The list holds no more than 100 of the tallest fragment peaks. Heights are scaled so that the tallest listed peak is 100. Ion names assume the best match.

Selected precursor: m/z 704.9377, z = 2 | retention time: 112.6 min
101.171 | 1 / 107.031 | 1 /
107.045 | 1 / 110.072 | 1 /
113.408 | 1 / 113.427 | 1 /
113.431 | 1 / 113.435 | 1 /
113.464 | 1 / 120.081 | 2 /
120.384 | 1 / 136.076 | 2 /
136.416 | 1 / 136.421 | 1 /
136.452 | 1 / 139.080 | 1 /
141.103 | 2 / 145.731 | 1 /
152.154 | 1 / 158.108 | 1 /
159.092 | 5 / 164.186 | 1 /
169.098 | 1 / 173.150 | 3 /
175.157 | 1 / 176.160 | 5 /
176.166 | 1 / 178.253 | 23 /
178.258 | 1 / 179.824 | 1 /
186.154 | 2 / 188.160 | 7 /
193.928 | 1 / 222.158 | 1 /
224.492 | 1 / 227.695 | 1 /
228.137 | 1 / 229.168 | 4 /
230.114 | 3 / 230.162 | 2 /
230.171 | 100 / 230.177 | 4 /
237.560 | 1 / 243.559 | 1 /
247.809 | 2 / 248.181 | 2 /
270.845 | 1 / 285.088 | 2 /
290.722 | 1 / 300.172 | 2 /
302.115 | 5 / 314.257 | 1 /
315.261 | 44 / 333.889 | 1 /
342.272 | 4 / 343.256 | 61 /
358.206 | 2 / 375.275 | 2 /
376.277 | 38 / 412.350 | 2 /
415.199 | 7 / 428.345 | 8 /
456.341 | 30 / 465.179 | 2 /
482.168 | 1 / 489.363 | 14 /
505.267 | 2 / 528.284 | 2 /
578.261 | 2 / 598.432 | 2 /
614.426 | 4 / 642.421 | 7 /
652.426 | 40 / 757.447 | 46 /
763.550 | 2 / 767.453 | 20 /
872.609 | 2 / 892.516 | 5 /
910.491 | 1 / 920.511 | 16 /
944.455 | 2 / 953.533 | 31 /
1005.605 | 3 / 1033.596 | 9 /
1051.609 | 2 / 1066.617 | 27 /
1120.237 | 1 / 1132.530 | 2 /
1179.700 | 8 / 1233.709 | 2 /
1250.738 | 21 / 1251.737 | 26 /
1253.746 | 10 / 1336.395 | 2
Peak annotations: 376.277 is y1 +K[TMT6plex] | 489.363 is y2 +I | 652.426 is y3 +Y | 767.453 is y4 +D | 953.533 is y5 +W | 1066.617 is y6 +I | 343.256 is b1 +[TMT6plex]-I | 456.341 is b2 +I | 642.421 is b3 +W | 757.447 is b4 +D | 920.511 is b5 +Y | 1033.596 is b6 +I | 315.261 is a1 | 428.345 is a2 | 614.426 is a3 | 892.516 is a5 | 1005.605 is a6 | 300.172 is IW internal | 302.115 is WD internal | 415.199 is IWD internal | 465.179 is WDY internal | 578.261 is IWDY internal | 136.076 is immonium Y | 159.092 is immonium W | 230.171 is cleaved tag
Candidate: [TMT6plex]-IIWDYIK[TMT6plex]
Probability correct: 0.99
Molecular formula: C64[13C]8H111N11[15N]2O15
Calculated monoisotopic mass: 1407.8532 Da
Error: +5.4 ppm
Intensity explained: 72%
Backbone bonds with an ion: 6 of 6
Neutral mass: 1407.861 Da

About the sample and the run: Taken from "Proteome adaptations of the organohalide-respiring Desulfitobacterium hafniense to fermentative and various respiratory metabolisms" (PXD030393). The sample material stems from Desulfitobacterium hafniense DCB-2. Sample conditions: strain: DCB-2; material: cells; extract: OFF-Gel peptide fraction; fraction: 05. Digestion: trypsin. Mass spectrometer Orbitrap Fusion Lumos, fragmentation HCD.